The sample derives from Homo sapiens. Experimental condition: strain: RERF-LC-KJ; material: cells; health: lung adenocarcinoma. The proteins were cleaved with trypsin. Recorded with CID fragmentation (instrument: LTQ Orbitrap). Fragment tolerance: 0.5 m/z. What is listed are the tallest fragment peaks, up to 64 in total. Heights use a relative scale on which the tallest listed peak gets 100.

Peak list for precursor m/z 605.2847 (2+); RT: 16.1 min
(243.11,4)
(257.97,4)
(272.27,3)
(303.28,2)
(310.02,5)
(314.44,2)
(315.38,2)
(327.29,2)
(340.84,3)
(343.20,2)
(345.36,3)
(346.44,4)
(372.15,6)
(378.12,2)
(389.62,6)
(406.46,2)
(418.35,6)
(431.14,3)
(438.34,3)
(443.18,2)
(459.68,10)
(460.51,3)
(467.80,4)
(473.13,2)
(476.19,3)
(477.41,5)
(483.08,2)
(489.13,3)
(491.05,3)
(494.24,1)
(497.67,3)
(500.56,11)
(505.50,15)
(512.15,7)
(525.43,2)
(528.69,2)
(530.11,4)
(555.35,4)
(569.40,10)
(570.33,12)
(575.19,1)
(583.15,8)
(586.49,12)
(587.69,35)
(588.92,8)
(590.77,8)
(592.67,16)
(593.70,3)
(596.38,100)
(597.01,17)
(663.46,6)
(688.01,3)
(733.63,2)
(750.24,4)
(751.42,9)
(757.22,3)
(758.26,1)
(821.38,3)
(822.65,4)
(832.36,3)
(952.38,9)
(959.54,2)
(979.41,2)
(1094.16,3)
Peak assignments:
- 418.35: y3 +SQR[+28.0313]
- 505.50: y4 +S
- 592.67: y5 +S
- 663.46: y6 +A
- 952.38: y9 +MAS
- 372.15: b3-NH3
- 596.38: p-H2O²⁺
- 593.70: y5 13C
Matches:
- QEMASASSSQR[+28.0313] | 80%
Precursor neutral mass: 1208.555 Da